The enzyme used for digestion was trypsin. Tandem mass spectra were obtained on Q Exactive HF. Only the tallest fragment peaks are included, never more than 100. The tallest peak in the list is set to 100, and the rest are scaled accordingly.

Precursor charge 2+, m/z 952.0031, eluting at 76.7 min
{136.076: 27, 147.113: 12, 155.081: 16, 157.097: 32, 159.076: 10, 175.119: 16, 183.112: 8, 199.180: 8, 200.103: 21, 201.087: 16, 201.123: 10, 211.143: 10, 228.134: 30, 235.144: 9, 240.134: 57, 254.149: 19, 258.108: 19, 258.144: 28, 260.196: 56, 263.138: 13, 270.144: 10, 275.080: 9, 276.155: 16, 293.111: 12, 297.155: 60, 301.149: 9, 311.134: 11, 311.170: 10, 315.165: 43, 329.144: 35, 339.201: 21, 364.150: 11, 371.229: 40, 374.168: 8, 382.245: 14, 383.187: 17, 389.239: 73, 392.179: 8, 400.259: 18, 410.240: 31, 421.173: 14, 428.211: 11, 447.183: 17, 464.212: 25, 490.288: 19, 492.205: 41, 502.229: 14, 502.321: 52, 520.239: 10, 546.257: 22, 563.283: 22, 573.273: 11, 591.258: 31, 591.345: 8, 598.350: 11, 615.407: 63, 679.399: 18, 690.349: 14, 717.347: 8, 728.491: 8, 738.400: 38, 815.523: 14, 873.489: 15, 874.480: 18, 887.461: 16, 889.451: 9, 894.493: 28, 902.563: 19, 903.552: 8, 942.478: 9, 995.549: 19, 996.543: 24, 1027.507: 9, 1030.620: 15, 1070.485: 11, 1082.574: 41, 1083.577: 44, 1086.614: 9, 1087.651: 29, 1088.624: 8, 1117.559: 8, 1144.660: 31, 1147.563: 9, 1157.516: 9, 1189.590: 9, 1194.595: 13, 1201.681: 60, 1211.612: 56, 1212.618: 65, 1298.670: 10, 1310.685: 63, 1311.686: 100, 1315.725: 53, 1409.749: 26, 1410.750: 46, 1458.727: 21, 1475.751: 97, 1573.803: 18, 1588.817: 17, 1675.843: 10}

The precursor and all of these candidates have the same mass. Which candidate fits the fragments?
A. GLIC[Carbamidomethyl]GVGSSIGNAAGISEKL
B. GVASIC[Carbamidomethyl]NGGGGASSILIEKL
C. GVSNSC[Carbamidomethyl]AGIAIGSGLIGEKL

B fits best. Looking at matched b and y ions, we get 2 for A, 18 for B and 4 for C.

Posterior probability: 99%
What each peak is: [(1475.75, "y_15"), (389.24, "y_3"), (615.41, "y_5"), (297.16, "b_4-H2O"), (1201.68, "y_13"), (240.13, "internal-VAS-H2O"), (260.20, "y_2"), (1315.73, "y_14"), (502.32, "y_4"), (315.17, "b_4"), (371.23, "y_3-H2O"), (157.10, "b_2"), (410.24, "b_5-H2O"), (1144.66, "y_12"), (228.13, "b_3"), (1087.65, "y_11"), (258.14, "internal-VAS"), (1458.73, "y_15-NH3"), (902.56, "y_8"), (1588.82, "y_16"), (1030.62, "y_10"), (815.52, "y_7"), (1675.84, "y_17"), (1157.52, "b_14-H2O"), (728.49, "y_6")]